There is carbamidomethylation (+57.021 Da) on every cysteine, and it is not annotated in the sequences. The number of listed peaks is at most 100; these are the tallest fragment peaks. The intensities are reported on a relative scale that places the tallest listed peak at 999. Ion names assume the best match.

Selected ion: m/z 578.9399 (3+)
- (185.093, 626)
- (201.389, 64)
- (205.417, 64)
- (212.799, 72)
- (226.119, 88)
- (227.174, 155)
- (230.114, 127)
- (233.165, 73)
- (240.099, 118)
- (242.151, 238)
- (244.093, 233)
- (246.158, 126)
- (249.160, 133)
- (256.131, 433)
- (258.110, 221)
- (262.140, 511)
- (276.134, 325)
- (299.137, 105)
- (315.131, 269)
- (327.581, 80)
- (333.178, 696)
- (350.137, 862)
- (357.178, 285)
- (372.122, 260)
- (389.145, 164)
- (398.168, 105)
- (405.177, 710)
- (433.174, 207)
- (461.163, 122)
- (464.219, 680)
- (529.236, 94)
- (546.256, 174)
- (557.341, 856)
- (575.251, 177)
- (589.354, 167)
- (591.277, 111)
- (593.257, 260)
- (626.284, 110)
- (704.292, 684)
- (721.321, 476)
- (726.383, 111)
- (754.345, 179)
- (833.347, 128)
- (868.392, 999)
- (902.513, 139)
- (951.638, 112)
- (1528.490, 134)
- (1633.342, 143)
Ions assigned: internal-QE-CO = 230.114; internal-QE-H2O = 240.099; b2 = 242.151; internal-QD = 244.093; internal-QE = 258.110; y2 = 262.140; internal-FQ = 276.134; internal-QDA = 315.131; y3 = 333.178; internal-DAY = 350.137; b3 = 357.178; internal-FQE = 405.177; y4 = 464.219; y5-H2O = 575.251; b5 = 591.277; y5 = 593.257; y6-NH3 = 704.292; y6 = 721.321; b6 = 754.345; y7 = 868.392
Shortlist:
1) LQDAYYIFQEMADK | firm
Modifications: none
Formula: C79H115N17O25S
Calculated mass: 1733.7971 Da
Precursor mass error: +0.5 ppm
Bonds covered: 10 of 13
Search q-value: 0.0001
From protein: Coatomer subunit epsilon (COPE, O14579)
Protein positions: 198-211
Taxon: Homo sapiens
Measured neutral mass: 1733.798 Da
Order taken from the database: L1-Q2, A4-Y5, D13-K14

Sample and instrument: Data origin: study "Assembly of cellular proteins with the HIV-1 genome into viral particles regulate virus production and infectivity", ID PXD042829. The sample under study is from Homo sapiens. Recorded for this sample: strain: SupT1; material: whole-cell lysate; dataset: whole-cell proteome. The peptides result from digestion with trypsin. The instrument was Q Exactive. Fragment peaks have been charge-reduced to 1+ wherever their charge could be determined.